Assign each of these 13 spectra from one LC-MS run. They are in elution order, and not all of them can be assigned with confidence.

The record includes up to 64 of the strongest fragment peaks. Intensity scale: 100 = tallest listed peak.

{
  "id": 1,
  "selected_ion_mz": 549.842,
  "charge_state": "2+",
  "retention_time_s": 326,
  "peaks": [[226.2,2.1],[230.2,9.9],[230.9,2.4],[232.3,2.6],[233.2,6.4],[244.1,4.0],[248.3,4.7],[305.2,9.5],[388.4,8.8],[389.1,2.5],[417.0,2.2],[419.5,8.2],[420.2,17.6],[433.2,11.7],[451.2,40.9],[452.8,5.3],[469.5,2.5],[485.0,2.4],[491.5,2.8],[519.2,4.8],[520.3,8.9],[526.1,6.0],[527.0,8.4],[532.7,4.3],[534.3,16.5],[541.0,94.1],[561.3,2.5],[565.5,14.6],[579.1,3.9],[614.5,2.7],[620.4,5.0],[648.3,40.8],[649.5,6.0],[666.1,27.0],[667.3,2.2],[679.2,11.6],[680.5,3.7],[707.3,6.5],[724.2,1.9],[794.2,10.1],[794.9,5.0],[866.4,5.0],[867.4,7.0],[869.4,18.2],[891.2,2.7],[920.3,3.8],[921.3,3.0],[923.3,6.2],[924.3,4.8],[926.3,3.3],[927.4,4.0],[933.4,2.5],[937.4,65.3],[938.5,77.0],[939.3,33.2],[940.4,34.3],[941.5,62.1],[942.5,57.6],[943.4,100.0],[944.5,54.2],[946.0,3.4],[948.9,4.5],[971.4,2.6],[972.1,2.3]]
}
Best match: no peptide assigned

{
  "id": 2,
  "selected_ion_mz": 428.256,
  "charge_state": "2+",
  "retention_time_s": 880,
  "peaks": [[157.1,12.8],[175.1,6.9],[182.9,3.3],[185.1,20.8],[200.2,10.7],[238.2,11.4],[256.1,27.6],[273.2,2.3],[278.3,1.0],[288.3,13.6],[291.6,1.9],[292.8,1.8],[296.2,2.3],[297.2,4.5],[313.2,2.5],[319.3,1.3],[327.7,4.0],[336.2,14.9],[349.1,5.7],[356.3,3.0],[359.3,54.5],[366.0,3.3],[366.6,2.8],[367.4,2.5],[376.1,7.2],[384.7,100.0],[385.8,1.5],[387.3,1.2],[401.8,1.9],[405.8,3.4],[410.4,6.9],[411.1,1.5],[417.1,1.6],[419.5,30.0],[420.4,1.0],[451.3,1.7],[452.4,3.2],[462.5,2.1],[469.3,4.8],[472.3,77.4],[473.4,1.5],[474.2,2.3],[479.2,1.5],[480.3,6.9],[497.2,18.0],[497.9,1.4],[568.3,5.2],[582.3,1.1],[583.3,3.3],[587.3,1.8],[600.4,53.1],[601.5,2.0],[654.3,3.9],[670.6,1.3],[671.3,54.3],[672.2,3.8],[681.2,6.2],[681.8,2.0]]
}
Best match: [+42.0106]-AAAALQLR
Probability: 0.45
Competing matches: none
Peak identities: y6 (671.3), y5 (600.4), precursor-H2O^2 (419.5), b3 (256.1), b2 (185.1), y6^2 (336.2), y2 (288.3), a2 or y1-H2O (157.1), b3-H2O (238.2), y1 (175.1), b6 (568.3), y6 iso1 (672.2), y5-NH3 (583.3), y5 iso1 (601.5)

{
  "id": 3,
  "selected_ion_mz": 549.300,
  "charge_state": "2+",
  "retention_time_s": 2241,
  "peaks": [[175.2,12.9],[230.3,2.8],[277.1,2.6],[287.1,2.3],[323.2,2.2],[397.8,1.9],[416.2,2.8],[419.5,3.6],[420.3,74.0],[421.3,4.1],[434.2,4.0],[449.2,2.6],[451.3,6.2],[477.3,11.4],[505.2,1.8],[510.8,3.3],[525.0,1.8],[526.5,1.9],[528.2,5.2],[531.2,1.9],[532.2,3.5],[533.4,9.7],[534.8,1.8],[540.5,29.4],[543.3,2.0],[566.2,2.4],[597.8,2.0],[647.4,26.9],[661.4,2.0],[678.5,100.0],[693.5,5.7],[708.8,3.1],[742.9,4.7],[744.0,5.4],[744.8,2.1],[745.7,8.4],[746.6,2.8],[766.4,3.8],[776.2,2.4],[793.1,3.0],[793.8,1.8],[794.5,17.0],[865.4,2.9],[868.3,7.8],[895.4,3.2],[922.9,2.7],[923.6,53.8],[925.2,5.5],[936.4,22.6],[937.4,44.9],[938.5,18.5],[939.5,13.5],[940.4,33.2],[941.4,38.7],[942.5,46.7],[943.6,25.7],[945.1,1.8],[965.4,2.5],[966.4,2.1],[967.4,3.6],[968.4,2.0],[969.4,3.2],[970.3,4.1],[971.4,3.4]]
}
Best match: unidentified

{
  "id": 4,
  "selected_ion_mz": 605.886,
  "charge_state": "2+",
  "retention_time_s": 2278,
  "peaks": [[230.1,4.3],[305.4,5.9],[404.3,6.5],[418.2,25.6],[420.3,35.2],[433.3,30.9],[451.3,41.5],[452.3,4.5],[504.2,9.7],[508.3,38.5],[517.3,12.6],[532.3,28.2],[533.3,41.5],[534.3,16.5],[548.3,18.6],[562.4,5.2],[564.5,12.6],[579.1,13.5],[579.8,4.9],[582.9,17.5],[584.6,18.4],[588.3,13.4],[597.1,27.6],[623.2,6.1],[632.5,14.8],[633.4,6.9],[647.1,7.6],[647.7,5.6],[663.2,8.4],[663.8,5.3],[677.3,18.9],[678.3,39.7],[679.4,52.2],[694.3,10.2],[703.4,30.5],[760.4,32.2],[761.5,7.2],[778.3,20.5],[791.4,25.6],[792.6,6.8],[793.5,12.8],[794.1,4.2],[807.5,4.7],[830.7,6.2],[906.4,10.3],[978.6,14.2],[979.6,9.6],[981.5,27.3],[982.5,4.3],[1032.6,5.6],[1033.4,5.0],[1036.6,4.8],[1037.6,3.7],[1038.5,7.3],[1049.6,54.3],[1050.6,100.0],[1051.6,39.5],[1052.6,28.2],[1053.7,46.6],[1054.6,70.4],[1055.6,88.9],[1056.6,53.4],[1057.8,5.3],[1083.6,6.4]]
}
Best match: no confident match

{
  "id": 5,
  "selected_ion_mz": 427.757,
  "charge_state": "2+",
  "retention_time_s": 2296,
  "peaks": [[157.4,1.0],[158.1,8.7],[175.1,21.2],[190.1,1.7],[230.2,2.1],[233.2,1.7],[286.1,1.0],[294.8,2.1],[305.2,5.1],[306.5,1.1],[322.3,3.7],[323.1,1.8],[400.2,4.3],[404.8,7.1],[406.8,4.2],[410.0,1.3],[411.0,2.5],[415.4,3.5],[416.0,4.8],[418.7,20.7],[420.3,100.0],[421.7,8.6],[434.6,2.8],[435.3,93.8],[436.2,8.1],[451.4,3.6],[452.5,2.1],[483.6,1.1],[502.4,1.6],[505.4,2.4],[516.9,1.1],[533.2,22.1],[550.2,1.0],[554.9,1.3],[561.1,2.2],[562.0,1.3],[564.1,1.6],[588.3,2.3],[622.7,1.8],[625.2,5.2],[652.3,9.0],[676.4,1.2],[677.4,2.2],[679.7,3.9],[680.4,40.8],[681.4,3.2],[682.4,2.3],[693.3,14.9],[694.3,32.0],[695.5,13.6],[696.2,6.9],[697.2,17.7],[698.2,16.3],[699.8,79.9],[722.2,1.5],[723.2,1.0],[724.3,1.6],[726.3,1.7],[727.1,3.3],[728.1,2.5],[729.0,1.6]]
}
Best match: no confident match

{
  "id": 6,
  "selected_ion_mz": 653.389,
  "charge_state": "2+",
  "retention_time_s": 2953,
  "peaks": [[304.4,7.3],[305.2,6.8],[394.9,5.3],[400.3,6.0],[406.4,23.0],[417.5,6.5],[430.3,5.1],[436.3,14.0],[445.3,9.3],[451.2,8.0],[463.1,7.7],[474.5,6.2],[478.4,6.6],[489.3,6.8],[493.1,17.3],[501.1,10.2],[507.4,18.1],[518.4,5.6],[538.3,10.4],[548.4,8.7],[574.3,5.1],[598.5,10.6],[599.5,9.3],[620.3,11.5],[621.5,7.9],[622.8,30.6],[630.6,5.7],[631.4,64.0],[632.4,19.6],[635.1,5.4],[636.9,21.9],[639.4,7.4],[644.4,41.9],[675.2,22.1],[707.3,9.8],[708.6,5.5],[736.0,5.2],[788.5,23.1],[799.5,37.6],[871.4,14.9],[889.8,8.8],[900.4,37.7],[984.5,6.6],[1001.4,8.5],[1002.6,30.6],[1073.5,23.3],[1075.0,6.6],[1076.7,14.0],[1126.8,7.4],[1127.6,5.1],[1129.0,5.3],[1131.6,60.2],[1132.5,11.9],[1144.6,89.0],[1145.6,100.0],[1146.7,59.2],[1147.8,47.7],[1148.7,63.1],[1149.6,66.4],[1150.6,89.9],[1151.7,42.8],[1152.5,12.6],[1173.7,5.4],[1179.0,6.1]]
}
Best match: unknown

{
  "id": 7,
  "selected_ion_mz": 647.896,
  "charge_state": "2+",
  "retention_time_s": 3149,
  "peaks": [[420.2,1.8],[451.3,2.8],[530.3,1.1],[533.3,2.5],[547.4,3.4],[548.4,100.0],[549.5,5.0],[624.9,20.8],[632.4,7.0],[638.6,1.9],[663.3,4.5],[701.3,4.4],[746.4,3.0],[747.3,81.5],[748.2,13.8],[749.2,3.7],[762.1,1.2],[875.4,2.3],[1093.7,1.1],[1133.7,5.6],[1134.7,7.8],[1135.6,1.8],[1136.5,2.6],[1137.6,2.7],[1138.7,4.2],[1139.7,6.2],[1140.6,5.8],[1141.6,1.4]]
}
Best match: unknown

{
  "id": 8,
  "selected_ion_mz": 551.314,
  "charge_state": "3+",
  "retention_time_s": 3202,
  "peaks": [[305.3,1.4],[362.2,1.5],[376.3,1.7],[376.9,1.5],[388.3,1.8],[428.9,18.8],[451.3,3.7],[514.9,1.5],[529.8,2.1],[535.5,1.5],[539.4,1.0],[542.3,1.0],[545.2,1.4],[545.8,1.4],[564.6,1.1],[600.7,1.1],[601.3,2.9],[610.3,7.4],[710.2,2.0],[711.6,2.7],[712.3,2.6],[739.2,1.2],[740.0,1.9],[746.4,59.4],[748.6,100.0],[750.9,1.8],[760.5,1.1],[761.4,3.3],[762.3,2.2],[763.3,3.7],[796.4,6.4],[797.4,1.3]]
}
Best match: unassigned

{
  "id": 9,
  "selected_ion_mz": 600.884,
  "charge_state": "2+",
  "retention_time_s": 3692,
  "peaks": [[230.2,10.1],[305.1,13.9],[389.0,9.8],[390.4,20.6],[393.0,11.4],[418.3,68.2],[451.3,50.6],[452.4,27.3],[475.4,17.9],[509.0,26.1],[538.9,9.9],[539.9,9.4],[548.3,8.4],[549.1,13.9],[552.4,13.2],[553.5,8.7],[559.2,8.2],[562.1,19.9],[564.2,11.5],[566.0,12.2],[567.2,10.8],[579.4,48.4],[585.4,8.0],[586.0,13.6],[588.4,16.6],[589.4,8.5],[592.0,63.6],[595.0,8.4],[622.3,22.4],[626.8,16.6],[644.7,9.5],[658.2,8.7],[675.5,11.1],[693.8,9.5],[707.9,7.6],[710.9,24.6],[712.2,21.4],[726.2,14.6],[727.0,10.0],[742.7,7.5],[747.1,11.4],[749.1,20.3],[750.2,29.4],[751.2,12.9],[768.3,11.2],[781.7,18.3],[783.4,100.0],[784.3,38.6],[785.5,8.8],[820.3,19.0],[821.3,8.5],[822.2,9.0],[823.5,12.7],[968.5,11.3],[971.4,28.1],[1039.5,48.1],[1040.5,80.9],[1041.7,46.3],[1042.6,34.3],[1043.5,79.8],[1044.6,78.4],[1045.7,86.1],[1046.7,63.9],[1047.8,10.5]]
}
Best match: no confident match

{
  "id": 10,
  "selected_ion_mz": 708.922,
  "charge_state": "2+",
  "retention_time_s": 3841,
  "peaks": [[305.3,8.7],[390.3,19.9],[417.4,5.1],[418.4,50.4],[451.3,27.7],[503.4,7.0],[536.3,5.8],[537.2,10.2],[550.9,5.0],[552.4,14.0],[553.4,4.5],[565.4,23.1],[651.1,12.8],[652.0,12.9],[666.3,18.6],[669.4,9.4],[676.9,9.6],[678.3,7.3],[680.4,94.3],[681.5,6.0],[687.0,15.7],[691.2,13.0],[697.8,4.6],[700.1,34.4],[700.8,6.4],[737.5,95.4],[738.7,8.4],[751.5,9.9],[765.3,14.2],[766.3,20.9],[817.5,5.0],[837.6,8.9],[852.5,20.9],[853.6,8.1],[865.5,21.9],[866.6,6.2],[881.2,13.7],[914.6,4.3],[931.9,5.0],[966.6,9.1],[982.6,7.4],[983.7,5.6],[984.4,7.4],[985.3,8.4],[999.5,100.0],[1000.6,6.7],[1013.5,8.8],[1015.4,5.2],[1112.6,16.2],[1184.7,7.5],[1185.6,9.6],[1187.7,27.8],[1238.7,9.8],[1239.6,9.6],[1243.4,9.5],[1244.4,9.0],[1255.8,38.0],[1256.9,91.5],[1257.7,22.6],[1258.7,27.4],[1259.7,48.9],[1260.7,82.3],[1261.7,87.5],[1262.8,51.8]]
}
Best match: [+304.2071]-IFDANTK[+304.2071]
Probability: 0.90
Competing matches: none
Mods: a TMTpro tag on the N-terminus and a TMTpro tag on K7
Peak identities: y6 (999.5), y4 (737.5), b3 (680.4), b1 (418.4), precursor-H2O^2 (700.1), y1 (451.3), b2 (565.4), b5 (865.5), y5 (852.5), a1 (390.3), y2 (552.4), a2 (537.2), b4 (751.5), b6 (966.6), y5 iso1 (853.6), y6-NH3 (982.6), y6 iso1 (1000.6), b5 iso1 (866.6), b3 iso1 (681.5), y6-NH3 iso1 (983.7), y2 iso1 (553.4)

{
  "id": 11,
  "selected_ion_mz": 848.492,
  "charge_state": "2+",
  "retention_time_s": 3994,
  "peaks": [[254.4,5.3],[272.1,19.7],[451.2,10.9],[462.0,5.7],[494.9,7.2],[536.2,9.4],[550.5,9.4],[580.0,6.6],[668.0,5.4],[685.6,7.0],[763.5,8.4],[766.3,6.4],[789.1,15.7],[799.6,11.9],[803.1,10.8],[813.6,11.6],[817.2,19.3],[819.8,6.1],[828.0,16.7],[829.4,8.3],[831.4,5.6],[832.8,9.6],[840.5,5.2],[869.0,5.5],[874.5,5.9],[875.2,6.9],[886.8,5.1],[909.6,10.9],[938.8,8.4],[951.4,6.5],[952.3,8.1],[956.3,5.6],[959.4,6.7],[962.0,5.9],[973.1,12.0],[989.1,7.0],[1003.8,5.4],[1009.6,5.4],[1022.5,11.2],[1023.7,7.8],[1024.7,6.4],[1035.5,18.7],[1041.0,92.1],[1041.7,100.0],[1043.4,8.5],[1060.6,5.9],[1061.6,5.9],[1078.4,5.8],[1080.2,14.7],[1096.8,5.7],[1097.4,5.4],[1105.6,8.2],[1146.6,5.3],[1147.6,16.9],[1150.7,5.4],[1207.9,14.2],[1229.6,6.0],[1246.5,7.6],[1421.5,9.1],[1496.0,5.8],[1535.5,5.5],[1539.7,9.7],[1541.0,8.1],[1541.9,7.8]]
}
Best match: no reliable match

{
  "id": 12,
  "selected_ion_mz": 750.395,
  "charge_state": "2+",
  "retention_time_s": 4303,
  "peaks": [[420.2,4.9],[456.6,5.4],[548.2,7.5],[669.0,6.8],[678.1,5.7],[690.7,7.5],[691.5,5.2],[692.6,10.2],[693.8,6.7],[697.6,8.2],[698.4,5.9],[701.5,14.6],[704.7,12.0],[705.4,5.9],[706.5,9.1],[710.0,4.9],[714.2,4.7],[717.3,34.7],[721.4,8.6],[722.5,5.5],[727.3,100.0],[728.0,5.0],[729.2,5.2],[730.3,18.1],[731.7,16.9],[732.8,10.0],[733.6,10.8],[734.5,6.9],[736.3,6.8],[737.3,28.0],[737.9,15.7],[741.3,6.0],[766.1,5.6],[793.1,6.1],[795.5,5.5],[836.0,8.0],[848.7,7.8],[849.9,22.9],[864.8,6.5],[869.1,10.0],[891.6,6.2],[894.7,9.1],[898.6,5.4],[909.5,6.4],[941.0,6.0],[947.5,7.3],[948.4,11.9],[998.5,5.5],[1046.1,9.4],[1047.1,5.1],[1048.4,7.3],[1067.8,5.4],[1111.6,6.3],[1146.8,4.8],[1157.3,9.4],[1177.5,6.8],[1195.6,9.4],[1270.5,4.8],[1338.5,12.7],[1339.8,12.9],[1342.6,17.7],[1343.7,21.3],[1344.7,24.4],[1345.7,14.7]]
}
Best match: none found

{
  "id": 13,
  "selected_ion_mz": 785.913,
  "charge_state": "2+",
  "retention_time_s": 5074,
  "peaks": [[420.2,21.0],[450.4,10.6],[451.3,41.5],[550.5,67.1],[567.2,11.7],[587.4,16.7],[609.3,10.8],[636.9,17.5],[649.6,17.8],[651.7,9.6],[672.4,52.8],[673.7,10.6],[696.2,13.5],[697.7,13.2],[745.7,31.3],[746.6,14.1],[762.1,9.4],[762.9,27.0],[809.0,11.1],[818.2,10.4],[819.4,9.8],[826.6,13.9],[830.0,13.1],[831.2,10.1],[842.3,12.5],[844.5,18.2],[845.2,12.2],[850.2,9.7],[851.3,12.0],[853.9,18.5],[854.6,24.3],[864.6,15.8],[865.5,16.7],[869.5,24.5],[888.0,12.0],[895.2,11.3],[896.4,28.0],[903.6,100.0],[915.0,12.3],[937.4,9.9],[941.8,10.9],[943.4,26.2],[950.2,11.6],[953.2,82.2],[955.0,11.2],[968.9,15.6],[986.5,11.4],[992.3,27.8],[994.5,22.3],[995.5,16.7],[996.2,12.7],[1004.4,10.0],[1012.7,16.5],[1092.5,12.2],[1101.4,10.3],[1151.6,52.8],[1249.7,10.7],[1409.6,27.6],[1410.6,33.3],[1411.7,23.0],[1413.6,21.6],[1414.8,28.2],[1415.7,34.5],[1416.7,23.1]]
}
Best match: no confident match

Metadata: Origin (species): Mus musculus. A TMTpro 16-plex reference sample built from liver proteomes of eight genetically divergent mouse strains serves as a standard to measure reporter-ion interference, using peptides carrying strain-specific missense variants. The same mixed standard was injected in triplicate with three acquisition methods (high-resolution MS2, SPS-MS3, real-time-search MS3), each with and without FAIMS ion mobility. Sample details: material: liver; mixed channels: liver from 8 mouse strains (129S1/SvImJ, A/J, C57BL/6J, CAST/EiJ, NOD/ShiLtJ, NZO/HlLtJ, PWK/PhJ, WSB/EiJ). Digestion protease: trypsin. Fragmentation was carried out by CID, with Orbitrap Eclipse as the instrument. Expect fragment mass errors of up to 0.5 m/z.